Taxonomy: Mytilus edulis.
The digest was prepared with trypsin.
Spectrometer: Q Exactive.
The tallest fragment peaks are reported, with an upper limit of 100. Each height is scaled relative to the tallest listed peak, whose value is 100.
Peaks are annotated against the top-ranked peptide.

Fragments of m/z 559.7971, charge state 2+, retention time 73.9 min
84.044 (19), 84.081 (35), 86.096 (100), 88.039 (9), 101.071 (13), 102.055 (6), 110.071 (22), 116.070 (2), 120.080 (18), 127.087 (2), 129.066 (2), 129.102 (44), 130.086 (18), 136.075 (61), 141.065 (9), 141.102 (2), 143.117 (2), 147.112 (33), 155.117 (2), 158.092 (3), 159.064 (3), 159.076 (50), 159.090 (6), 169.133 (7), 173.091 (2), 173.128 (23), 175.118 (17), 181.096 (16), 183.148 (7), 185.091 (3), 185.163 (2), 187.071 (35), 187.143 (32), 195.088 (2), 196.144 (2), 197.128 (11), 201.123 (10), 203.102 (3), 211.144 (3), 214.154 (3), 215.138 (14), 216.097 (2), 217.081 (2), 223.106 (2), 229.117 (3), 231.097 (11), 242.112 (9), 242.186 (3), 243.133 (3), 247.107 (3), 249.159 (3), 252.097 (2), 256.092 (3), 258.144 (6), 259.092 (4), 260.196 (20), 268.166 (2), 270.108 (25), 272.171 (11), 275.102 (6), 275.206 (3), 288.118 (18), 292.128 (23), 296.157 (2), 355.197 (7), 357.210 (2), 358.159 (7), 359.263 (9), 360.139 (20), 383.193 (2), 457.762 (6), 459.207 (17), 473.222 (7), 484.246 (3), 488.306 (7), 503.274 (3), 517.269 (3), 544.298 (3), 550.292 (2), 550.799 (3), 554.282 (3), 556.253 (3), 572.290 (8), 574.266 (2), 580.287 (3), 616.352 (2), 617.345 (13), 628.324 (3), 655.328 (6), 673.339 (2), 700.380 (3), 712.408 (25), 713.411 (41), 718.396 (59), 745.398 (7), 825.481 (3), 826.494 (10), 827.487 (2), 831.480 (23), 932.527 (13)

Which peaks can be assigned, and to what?
147.112 y1 +K, 260.196 y2 +I, 359.263 y3 +V, 488.306 y4 +E, 617.345 y5 +E, 718.396 y6 +T, 831.480 y7 +L, 932.527 y8 +T, 187.071 b2 +DA, 288.118 b3 +T, 129.102 y1-H2O, 130.086 y1-NH3, 242.186 y2-H2O, 700.380 y6-H2O, 457.762 y8-H2O(2+), 270.108 b3-H2O, 383.193 b4-H2O, 88.039 a1, 159.076 a2, 550.799 precursor-H2O(2+), 358.159 internal EEV, 360.139 internal TEE, 459.207 internal TEEV, 473.222 internal LTEE, 84.044 imm(E-H2O), 84.081 imm(K-NH3), 86.096 imm(L/I), 102.055 imm(E)

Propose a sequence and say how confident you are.
1. DATLTEEVIK 0.90

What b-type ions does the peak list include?
b2 and b3.